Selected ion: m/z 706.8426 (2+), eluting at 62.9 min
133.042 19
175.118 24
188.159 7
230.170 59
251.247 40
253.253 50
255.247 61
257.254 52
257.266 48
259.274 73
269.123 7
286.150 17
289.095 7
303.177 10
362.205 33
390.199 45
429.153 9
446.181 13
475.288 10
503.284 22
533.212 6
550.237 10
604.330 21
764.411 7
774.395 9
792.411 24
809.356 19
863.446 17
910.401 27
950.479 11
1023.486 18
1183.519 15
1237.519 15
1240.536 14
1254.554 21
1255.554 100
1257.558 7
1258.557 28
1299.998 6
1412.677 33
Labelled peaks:
175.12	y1
303.18	y2
550.24	y4
809.36	y7
910.40	y8
1023.49	y9
390.20	b1
503.28	b2
604.33	b3
792.41	b5
863.45	b6
950.48	b7
286.15	y2-17
446.18	y3-17
533.21	y4-17
774.40	b5-18
362.21	a1
475.29	a2
764.41	a5
1412.68	precursor
133.04	imm C(cam)
230.17	cleaved tag
Rank 1: [TMT6plex]-C[Carbamidomethyl]LTTSASC[Carbamidomethyl]QR [99%]
Molecular formula: C52[13C]4H98N17[15N]O20S2
Explained intensity: 45%
Observed mass: 1411.671 Da
Order not fixed by the main ion series: T4-S5

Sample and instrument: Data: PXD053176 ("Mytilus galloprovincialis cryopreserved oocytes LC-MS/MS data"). Organism: Mytilus galloprovincialis. Recorded for this sample: material: oocytes; multiplexed conditions: seawater control, DMSO 1.5 M, ethylene glycol 1.5 M, each cryoprotectant with flash freezing or monitored slow freezing; fraction: 5. Proteins were proteolysed with trypsin. The instrument was LTQ Orbitrap Elite.